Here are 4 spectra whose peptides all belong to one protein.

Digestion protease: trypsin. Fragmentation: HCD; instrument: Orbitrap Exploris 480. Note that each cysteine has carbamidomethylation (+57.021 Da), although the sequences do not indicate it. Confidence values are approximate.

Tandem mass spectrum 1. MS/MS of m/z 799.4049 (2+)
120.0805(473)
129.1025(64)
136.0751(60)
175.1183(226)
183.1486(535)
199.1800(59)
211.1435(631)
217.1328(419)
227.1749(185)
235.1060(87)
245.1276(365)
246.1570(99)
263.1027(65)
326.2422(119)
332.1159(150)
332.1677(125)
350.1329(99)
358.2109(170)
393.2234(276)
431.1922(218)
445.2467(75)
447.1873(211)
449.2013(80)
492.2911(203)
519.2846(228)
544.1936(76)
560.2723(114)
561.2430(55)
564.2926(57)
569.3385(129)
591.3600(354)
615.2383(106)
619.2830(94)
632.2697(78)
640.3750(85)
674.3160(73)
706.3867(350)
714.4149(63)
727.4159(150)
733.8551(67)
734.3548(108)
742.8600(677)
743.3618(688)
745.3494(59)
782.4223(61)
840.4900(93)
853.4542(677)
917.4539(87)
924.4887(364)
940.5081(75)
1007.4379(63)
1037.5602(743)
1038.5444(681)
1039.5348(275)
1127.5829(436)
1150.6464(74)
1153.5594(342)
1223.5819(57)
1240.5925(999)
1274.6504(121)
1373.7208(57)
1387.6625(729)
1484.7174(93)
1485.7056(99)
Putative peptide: LPFSDNAFDVVFAR - 0.99
Peak annotations:
immonium F	120.0805
y1	175.1183
a2	183.1486
b2	211.1435
int. PF-CO	217.1328
int. FS	235.1060
int. PF	245.1276
y2	246.1570
b3	358.2109
y3	393.2234
b4	445.2467
int. PFSD	447.1873
y4	492.2911
b5	560.2723
y5	591.3600
int. PFSDNA	632.2697
b6	674.3160
y6	706.3867
y13-H2O++	733.8551
y13-H2O++ isotope	734.3548
y13++	742.8600
y13++ isotope	743.3618
b7	745.3494
y7	853.4542
y8	924.4887
b9	1007.4379
y10	1153.5594
y11	1240.5925
y12	1387.6625
y13	1484.7174
Probable second peptide in the scan: DFSVLPPEPTLLDR, charge 2, m/z 799.93; its peaks: b2 263.1027, b3 350.1329, b4 449.2013, y6 714.4149, y8 940.5081, y9 1037.5602, y10 1150.6464

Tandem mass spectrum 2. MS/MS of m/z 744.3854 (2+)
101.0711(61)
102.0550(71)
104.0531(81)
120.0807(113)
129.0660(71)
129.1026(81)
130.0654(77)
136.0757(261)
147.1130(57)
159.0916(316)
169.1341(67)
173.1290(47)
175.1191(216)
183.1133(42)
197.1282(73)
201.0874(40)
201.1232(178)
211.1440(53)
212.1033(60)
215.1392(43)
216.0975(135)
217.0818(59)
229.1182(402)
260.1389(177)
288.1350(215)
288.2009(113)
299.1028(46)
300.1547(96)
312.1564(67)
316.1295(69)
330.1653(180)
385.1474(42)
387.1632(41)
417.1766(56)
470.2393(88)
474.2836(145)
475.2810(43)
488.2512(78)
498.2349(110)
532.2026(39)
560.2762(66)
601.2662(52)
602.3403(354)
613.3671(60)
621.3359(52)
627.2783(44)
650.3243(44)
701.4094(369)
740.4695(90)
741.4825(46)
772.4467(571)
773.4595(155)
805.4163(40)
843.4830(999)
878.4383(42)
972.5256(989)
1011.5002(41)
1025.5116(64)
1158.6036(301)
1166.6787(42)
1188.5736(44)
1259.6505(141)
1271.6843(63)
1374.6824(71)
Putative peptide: LDTWEAAVQWLR - 0.99
Peak annotations:
immonium Q	101.0711
immonium E	102.0550
immonium W	159.0916
y1	175.1191
int. EA	201.0874
a2	201.1232
int. DT	217.0818
b2	229.1182
int. TW-CO	260.1389
int. TW	288.1350
y2	288.2009
b3-H2O	312.1564
int. WE	316.1295
b3	330.1653
int. WEA	387.1632
int. TWE	417.1766
y3	474.2836
b4-H2O	498.2349
int. DTWE	532.2026
y4	602.3403
b5-H2O	627.2783
y5	701.4094
y6	772.4467
y7	843.4830
y8	972.5256
y9	1158.6036
y10	1259.6505
y11	1374.6824

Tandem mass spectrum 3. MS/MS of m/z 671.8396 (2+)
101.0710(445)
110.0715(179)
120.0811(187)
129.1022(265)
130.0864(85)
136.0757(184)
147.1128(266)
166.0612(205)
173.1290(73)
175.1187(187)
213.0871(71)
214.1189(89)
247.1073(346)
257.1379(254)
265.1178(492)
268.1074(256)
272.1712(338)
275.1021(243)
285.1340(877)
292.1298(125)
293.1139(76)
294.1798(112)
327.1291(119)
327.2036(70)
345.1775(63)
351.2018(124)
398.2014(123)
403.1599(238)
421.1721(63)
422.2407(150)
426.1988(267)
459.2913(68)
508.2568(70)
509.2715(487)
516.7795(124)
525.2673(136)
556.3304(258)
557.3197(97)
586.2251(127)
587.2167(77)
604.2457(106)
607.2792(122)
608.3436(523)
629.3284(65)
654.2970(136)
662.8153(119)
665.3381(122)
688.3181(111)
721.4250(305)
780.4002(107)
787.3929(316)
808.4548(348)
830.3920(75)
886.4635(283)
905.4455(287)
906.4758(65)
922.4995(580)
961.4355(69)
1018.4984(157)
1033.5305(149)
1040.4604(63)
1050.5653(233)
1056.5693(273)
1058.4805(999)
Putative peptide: EYQNSIVSAGFK - 0.90
Peak annotations:
immonium Q	101.0710
immonium F	120.0811
y1-H2O	129.1022
y1-NH3	130.0864
immonium Y	136.0757
y1	147.1128
a2	265.1178
b2-H2O	275.1021
b2	293.1139
y2	294.1798
y3	351.2018
b3-H2O	403.1599
b3	421.1721
y4	422.2407
y5	509.2715
y10-H2O++	516.7795
y6	608.3436
y7	721.4250
y8	808.4548
y9	922.4995
y10-NH3	1033.5305
y10	1050.5653

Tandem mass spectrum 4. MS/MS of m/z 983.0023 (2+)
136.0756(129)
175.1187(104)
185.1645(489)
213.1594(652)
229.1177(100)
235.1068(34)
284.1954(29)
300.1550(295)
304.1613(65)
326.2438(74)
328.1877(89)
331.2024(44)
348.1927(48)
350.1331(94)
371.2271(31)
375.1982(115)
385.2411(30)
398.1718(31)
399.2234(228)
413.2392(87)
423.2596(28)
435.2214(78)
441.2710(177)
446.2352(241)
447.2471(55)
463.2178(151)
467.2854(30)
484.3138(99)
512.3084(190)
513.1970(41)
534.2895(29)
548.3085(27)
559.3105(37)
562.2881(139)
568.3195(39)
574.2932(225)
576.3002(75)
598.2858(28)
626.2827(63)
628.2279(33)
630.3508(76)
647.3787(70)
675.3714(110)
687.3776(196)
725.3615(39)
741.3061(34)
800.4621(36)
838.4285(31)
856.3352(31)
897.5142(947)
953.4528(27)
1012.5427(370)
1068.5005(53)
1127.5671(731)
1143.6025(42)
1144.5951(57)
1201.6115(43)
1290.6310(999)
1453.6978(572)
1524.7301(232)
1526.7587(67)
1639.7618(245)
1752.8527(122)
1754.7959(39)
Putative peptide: LVLDAYYDDPILQAAER - 0.99
Peak annotations:
immonium Y	136.0756
y1	175.1187
a2	185.1645
b2	213.1594
int. LD	229.1177
int. AY	235.1068
int. LDA	300.1550
y2	304.1613
b3	326.2438
int. VLD	328.1877
int. DAY	350.1331
y3	375.1982
int. AYY	398.1718
int. VLDA	399.2234
b4-H2O	423.2596
b4	441.2710
y4	446.2352
int. LDAY	463.2178
a5	484.3138
b5	512.3084
int. DAYY	513.1970
y5	574.2932
a6	647.3787
b6	675.3714
y6	687.3776
y7	800.4621
b7	838.4285
y8	897.5142
b8	953.4528
y9	1012.5427
y10	1127.5671
y11	1290.6310
y12	1453.6978
y13	1524.7301
y14	1639.7618
y15	1752.8527

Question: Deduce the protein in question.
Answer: Putative methyltransferase (RL0814, Q7WYR7, Rhizobium johnstonii).

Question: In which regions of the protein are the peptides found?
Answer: LDTWEAAVQWLR (6-17), LVLDAYYDDPILQAAER (25-41), LPFSDNAFDVVFAR (120-133), EYQNSIVSAGFK (196-207).

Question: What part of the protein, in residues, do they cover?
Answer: 55 of the 280 residues, or 20%.